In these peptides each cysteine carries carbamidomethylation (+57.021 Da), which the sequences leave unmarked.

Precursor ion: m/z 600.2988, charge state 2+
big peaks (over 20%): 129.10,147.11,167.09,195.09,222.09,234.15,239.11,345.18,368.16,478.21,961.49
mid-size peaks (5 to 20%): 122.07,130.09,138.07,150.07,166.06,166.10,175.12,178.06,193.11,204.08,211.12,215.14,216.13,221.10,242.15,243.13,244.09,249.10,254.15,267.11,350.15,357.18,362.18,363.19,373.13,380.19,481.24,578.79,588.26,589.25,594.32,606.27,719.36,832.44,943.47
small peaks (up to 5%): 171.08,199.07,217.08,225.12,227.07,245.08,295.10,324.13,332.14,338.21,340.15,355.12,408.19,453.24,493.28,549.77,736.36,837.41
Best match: THELLQDESK
ID confidence: 99%
PTMs: none | Cleavages seen: 9 of 9 | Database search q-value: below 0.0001 | Order not shown by the fragments: none
Ion assignments:
| m/z | ion |
|---|---|
| 129.10 | y1-H2O+ |
| 130.09 | y1-NH3+ |
| 147.11 | y1+ |
| 199.07 | ES-H2O internal |
| 211.12 | a2+ |
| 215.14 | EL-CO internal |
| 216.13 | y2-H2O+ |
| 217.08 | ES internal |
| 221.10 | b2-H2O+ |
| 225.12 | EL-H2O internal |
| 227.07 | DE-H2O internal |
| 234.15 | y2+ |
| 239.11 | b2+ |
| 242.15 | LQ internal |
| 243.13 | EL internal |
| 244.09 | QD internal |
| 245.08 | DE internal |
| 249.10 | HE-H2O internal |
| 267.11 | HE internal |
| 345.18 | y3-H2O+ |
| 350.15 | b3-H2O+ |
| 355.12 | QDE-H2O internal |
| 357.18 | LQD internal |
| 362.18 | HEL-H2O internal |
| 363.19 | y3+ |
| 368.16 | b3+ |
| 373.13 | QDE internal |
| 380.19 | HEL internal |
| 453.24 | a4+ |
| 478.21 | y4+ |
| 481.24 | b4+ |
| 493.28 | HELL internal |
| 549.77 | y9++ |
| 588.26 | y5-H2O+ |
| 589.25 | y5-NH3+ |
| 594.32 | b5+ |
| 606.27 | y5+ |
| 719.36 | y6+ |
| 832.44 | y7+ |
| 837.41 | b7+ |
| 943.47 | y8-H2O+ |
| 961.49 | y8+ |

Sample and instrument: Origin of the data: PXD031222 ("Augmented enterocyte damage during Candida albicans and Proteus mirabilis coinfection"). The study's record names Candida albicans and Proteus mirabilis HI4320. Pellets were bead-beaten in SDS lysis buffer; supernatants were concentrated on C4 SPE. Proteins were reduced, alkylated, acetone-precipitated and digested with trypsin/LysC. Nano-LC on a 50 cm C18 column, positive ESI, Q Exactive HF data-dependent Top15 HCD, label-free. Recorded for this sample: strain: HI4320; medium: KBM cell culture medium; treatment: none (unconditioned medium); time: 5 h. Digested with trypsin. What were the spectra measured on? Q Exactive HF.